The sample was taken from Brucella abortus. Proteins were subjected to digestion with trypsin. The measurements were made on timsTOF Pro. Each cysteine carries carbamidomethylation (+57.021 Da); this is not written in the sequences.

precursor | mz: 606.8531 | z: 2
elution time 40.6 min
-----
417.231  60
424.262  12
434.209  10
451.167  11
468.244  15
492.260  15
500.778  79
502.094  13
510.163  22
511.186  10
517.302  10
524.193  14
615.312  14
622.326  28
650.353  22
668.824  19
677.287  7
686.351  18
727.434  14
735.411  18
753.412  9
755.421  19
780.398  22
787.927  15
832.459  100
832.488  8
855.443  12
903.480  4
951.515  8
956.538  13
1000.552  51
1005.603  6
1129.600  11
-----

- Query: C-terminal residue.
  Residue: lysine (K).

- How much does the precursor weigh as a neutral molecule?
  1211.692 Da, which is the difference m/z − 1.00728 multiplied by 2.

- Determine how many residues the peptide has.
  It contains 11 residues.

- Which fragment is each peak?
    622.33 y5
  735.41 y6 +L
  832.46 y7 +P
  903.48 y8 +A
  1000.55 y9 +P
  500.78 y9²⁺
  492.26 y9-NH3²⁺
  468.24 int PLQE
  615.31 int PLQEF
  686.35 int PLQEFA

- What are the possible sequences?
  VIPAPLQEFAK (0.99)

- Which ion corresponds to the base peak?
  The ion at m/z 832.459 is y7, corresponding to the last 7 residues (PLQEFAK), charge 1+.

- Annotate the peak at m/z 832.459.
  You are looking at y7 at m/z 832.459, which corresponds to the last 7 residues (PLQEFAK), charge 1+.

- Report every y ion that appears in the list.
  y5, y6, y7, y8 and y9.

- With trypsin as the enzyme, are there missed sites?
  The peptide contains none.